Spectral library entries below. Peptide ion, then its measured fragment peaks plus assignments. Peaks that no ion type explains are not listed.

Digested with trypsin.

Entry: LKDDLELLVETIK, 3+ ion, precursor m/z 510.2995
147.1126/24.58 <y1>
260.1957/14.03 <y2>
312.1544/7.89 <int(VET-H2O)>
330.1655/15.42 <int(VET)>
344.1451/7.03 <int(DDL)>
361.2453/24.57 <y3>
472.2387/19.89 <b4>
490.2878/43.77 <y4>
557.3326/9.12 <a5>
585.3232/18.88 <b5>
589.3560/100.00 <y5>
686.3712/7.28 <a6>
696.3568/11.92 <b6-H2O>
702.4392/74.51 <y6>
714.3660/53.22 <b6>
799.4589/7.63 <a7>
809.4389/8.26 <b7-H2O>
815.5236/25.22 <y7>
827.4493/41.14 <b7>
940.5359/7.17 <b8>
Reliability: 0.99

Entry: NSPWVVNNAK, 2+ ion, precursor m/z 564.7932
159.0891/16.51 <W immonium>
202.0822/22.85 <b2>
383.2086/14.14 <int(PWV)>
446.2363/19.77 <y4>
464.2570/100.00 <y8++>
545.3041/57.14 <y5>
644.3725/95.66 <y6>
830.4518/70.78 <y7>
910.4865/17.05 <y8-NH3>
927.5053/69.95 <y8>
Reliability: 0.99

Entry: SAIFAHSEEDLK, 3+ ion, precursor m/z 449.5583
110.0710/50.56 <H immonium>
120.0806/61.37 <F immonium>
131.0813/100.00 <a2>
147.1125/60.79 <y1>
159.0776/46.01 <b2>
209.1041/14.01 <int(AH)>
260.1959/52.52 <y2>
356.1732/9.82 <int(FAH)>
720.3406/36.42 <y6>
857.3985/56.66 <y7>
928.4344/13.74 <y8>
1075.5084/28.61 <y9>
1188.5933/10.66 <y10>
Reliability: 0.99